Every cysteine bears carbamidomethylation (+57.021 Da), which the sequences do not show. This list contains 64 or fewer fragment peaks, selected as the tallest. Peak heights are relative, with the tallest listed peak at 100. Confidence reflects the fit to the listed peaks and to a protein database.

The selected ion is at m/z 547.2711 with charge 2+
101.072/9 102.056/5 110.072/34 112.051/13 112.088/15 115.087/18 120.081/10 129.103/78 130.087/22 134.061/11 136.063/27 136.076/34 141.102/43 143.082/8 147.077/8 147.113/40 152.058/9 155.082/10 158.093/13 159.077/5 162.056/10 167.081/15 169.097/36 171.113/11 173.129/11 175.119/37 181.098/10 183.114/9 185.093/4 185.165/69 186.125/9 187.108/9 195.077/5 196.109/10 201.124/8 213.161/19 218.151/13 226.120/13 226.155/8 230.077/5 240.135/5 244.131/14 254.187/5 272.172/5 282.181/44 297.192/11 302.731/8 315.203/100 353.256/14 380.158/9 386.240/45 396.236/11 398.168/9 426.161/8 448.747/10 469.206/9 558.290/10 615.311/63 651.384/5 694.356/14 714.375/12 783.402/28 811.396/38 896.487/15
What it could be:
  VLS(+79.97)VGGDAPAK (90%)
Formula: C44H77N12O18P
Calculated monoisotopic mass: 1092.5216 Da
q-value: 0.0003
Protein: Elongation factor 1-alpha (NCU04790, V5IKU8)
Taxon: Neurospora crassa
Observed mass: 1092.528 Da
Annotated peaks: [(129.10, "y1-H2O"), (130.09, "y1-NH3"), (141.10, "int(AP-CO)"), (147.11, "y1"), (169.10, "int(AP)"), (185.17, "a2"), (201.12, "y2-NH3"), (213.16, "b2"), (218.15, "y2"), (230.08, "int(GGD)"), (240.14, "int(APA)"), (282.18, "b3-H3PO4"), (297.19, "y3-H2O"), (315.20, "y3"), (380.16, "b3"), (386.24, "y4"), (448.75, "y10-H3PO4(2+)"), (558.29, "y6"), (615.31, "y7"), (714.38, "y8"), (783.40, "y9-H3PO4"), (896.49, "y10-H3PO4")]

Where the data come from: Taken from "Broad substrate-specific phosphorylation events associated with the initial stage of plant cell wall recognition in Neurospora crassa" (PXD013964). Sampled organism(s): Neurospora crassa. Conditions of this sample: strain: FGSC 2489; genotype: wild type; medium: Vogel's salts, pre-grown on 2% sucrose; treatment: D-glucose; dose: 2 mM; time: 2 minute; extract: IMAC phosphopeptide enrichment. Protein digestion was performed with trypsin. Data acquired on Q Exactive.